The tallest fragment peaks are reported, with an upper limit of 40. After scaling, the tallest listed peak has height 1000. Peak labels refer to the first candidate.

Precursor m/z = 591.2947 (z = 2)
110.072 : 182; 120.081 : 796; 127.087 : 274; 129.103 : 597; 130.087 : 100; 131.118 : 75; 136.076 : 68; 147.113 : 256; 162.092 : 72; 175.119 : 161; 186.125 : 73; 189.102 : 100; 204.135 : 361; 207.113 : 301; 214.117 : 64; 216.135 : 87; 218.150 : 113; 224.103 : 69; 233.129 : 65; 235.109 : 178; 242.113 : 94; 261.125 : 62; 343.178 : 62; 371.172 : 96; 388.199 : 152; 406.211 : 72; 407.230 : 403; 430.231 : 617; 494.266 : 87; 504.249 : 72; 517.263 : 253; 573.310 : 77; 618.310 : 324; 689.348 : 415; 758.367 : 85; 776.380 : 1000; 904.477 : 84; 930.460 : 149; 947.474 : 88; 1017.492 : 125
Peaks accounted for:
m/z 147.113: y1
m/z 204.135: y2
m/z 430.231: y4
m/z 517.263: y5
m/z 618.310: y6
m/z 689.348: y7
m/z 776.380: y8
m/z 904.477: y9
m/z 406.211: b3
m/z 129.103: y1-H2O
m/z 130.087: y1-NH3
m/z 186.125: y2-H2O
m/z 758.367: y8-H2O
m/z 388.199: b3-H2O
m/z 216.135: internal SK
m/z 120.081: F immonium
Top candidate: [Carbamyl]-FSKSATSPEGK
Match confidence: firm
Next best: none
Calculated mass: 1180.5724 Da; Error: +2.1 ppm; From protein: Elongation factor 2 (EEF2, P13639); Measured neutral mass: 1180.575 Da

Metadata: Species: Homo sapiens. Sample conditions: strain: HEK293T; material: cells; method: Q Exactive, data-dependent MS/MS. Proteolysis was carried out with trypsin. Fragment ions were generated by HCD.